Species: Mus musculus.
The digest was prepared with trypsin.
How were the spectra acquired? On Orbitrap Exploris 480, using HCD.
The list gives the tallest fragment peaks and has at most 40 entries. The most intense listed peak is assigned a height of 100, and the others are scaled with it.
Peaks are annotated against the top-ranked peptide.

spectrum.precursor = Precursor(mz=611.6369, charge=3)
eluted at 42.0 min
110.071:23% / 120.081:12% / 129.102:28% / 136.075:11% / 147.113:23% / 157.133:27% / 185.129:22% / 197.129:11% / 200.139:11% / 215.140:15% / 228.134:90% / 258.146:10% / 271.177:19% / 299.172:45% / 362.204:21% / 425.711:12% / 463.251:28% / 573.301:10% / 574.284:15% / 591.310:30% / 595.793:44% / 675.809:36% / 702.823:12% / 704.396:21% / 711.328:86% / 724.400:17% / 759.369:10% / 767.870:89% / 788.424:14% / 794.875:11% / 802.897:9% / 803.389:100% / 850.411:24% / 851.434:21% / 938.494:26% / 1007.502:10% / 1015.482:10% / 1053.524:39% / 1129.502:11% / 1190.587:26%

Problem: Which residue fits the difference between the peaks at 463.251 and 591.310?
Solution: They sit 128.059 apart, and that matches glutamine (Q) (residue mass 128.059).

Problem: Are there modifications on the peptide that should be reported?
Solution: Yes, it has carbamidomethylation on C7.

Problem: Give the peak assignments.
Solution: 147.113 y1, 362.204 y3, 463.251 y4, 591.310 y5, 704.396 y6, 938.494 y8, 1053.524 y9, 1190.587 y10, 595.793 y10++, 675.809 y11++, 711.328 y12++, 767.870 y13++, 803.389 y14++, 228.134 b3, 299.172 b4, 1129.502 b11, 129.102 y1-H2O, 258.146 y2-NH3, 573.301 y5-H2O, 574.284 y5-NH3, 794.875 y14-NH3++, 200.139 a3, 271.177 a4, 157.133 internal LA-CO, 185.129 internal LA, 110.071 Imm-H, 120.081 Imm-F

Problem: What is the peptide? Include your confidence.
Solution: GGLAIAC(cam)HDSFIQTSQK
Certainty: confident